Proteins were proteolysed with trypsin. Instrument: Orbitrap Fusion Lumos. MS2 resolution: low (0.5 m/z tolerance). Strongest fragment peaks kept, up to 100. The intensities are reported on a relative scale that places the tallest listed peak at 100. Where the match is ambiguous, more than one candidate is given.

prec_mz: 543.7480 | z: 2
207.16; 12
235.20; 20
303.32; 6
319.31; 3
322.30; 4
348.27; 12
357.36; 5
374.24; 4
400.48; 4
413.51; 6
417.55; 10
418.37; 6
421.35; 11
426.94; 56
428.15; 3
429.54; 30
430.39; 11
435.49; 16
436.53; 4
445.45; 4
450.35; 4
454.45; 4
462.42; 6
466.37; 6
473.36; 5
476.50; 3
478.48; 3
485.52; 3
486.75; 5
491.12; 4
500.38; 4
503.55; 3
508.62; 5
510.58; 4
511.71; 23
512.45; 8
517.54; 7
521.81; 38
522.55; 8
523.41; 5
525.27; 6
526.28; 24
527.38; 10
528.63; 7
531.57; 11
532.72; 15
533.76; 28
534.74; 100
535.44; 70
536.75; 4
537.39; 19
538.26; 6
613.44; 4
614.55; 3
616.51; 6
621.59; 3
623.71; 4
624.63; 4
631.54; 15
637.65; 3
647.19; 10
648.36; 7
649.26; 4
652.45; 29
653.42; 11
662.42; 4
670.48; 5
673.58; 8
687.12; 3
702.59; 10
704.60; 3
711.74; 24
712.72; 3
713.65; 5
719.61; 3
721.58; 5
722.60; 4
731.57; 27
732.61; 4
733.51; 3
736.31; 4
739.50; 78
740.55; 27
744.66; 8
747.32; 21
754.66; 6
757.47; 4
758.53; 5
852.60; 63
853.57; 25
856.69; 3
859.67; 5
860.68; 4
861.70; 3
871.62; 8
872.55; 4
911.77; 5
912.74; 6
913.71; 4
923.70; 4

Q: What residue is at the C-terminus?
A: Residue: arginine (R).

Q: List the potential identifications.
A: {"YALSDSQM(+15.99)R": 0.99}

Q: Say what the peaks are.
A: [(207.16, "a2"), (235.20, "b2"), (322.30, "y2"), (348.27, "b3"), (426.94, "y7^2+"), (435.49, "b4"), (436.53, "b4 13C"), (450.35, "y3"), (534.74, "parent-H2O^2+"), (537.39, "y4"), (538.26, "y4 13C"), (652.45, "y5"), (653.42, "y5 13C"), (739.50, "y6"), (740.55, "y6 13C"), (852.60, "y7"), (853.57, "y7 13C")]

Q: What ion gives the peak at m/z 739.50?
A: For m/z 739.50, the assignment is y6: the last 6 residues (SDSQMR), charge 1+.

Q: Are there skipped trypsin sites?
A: It has none.